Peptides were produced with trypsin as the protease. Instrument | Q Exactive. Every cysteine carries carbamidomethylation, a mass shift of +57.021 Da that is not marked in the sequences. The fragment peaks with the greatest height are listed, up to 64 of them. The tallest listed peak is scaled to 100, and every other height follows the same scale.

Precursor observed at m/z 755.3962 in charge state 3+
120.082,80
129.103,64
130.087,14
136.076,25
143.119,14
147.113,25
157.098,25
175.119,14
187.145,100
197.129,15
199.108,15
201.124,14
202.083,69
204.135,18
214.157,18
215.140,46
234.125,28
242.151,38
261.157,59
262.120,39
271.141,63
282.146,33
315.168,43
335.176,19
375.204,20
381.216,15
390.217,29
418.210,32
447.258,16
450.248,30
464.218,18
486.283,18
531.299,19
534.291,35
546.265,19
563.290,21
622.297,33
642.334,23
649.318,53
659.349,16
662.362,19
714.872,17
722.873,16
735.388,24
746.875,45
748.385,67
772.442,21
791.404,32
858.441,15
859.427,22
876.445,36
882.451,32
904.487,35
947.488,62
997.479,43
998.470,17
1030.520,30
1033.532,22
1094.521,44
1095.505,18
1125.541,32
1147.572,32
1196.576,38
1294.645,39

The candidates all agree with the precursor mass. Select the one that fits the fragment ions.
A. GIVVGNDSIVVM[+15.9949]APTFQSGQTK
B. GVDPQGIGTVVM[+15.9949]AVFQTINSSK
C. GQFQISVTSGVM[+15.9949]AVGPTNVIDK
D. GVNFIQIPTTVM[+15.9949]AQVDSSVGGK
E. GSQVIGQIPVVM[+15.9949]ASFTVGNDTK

Answer: D

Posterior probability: 99%
Ion assignments:
imm. F	120.082
a2	129.103
y1-NH3	130.087
y1	147.113
b2	157.098
int(PT)	199.108
int(TV)	201.124
y2	204.135
int(IQ-CO)	214.157
int(NF-CO)	234.125
int(IQ)	242.151
y3	261.157
int(NF)	262.120
b3	271.141
int(NFI)	375.204
a4	390.217
b4	418.210
y5	447.258
b5	531.299
y6	534.291
int(PTTVM[+15.9949])	546.265
b6-NH3	642.334
y7	649.318
b6	659.349
y15-CH4SO^2+	714.872
y15^2+	746.875
y8	748.385
b7	772.442
y9-H2O	858.441
y9-NH3	859.427
y9	876.445
y10	947.488
y11-CH4SO	1030.520
y11	1094.521
y13	1294.645